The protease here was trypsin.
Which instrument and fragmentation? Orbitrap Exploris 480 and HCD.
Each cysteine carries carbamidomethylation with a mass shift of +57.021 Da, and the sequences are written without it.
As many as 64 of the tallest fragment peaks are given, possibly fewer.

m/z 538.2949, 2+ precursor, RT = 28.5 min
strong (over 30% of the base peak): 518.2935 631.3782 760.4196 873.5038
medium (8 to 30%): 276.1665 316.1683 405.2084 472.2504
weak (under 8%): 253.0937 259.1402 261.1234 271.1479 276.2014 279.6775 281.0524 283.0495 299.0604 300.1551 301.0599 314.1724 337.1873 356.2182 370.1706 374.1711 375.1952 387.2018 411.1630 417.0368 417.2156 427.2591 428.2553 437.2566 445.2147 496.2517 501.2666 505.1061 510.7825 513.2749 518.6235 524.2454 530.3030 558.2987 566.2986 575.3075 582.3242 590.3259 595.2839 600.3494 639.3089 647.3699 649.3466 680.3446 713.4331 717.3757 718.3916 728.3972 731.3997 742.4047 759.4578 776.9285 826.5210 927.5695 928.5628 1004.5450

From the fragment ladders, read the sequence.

The neutral mass is 1074.575 Da for the 2+ precursor at m/z 538.2949.

y ladder (C-terminus first), start = water + proton (19.018):
y2 276.1665: +257.1487 = tentatively E + K, or R + T, order unknown
y3 405.2084: +129.0419 = E
y4 518.2935: +113.0851 = L/I
y5 631.3782: +113.0847 = L/I
y6 760.4196: +129.0414 = E
y7 873.5038: +113.0842 = L/I
y8 1004.5450: +131.0412 = M
Difference between MH+ and the last y ion: 71.04 = A

b series (read from the N-terminus; start 1.007, a proton):
b ion 316.1683: +315.1610 = residues left unassigned
b ion 445.2147: +129.0464 = E
b ion 558.2987: +113.0840 = L/I

The steps fix AMLELLE{257.1487}, where a mass stands for residues that they leave open. Read L as L or I.

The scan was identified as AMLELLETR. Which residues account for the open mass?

The gap of 257.1487 is TR, calculated 257.149.
Peptide mass: 1074.574 Da (calculated).

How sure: 99%
Peak identities:
276.1665,y2
405.2084,y3
518.2935,y4
631.3782,y5
760.4196,y6
873.5038,y7
437.2566,y7++
1004.5450,y8
316.1683,b3
445.2147,b4
558.2987,b5
259.1402,y2-NH3
387.2018,y3-H2O
501.2666,y4-NH3
742.4047,y6-H2O
428.2553,y7-H2O++
417.2156,a4
530.3030,a5
356.2182,internal-LEL
Further peaks fit a co-eluting peptide: SHADLAPYIDHTLLKPEAR, 4+, precursor 537.54. Ions: b4 411.1630, y4 472.2504, b5 524.2454, b6 595.2839, y5 600.3494, y6 713.4331